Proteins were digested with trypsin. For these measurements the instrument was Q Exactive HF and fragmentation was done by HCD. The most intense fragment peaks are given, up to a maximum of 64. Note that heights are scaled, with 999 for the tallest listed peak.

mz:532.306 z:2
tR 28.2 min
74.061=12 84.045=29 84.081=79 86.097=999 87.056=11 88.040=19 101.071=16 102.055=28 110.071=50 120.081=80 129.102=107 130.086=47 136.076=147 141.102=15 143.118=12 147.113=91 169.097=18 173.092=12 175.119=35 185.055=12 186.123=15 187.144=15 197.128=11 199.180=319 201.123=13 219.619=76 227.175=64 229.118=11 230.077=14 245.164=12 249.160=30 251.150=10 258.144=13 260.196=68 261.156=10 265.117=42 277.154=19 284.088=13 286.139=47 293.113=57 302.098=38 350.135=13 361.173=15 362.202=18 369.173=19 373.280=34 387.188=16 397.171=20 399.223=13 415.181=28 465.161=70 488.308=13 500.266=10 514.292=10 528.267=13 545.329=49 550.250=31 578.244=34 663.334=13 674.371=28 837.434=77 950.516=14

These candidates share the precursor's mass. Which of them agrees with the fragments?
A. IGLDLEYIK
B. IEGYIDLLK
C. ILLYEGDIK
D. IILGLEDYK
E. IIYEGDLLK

Choice E (IIYEGDLLK). Matched b and y ion counts: 4 for A, 5 for B, 5 for C, 4 for D and 9 for E.

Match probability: 0.99
Fragment annotation:
84.045: imm. E-18
84.081: imm. K-17
86.097: imm. L/I
88.040: imm. D
102.055: imm. E
129.102: y1-18
130.086: y1-17
136.076: imm. Y
147.113: y1
199.180: a2
201.123: internal DL-28
227.175: b2
229.118: internal DL
249.160: internal IY-28
260.196: y2
265.117: internal YE-28
277.154: internal IY
284.088: internal EGD-18
286.139: internal GDL
293.113: internal YE
302.098: internal EGD
350.135: internal YEG
373.280: y3
399.223: internal GDLL
415.181: internal EGDL
465.161: internal YEGD
488.308: y4
545.329: y5
674.371: y6
837.434: y7
950.516: y8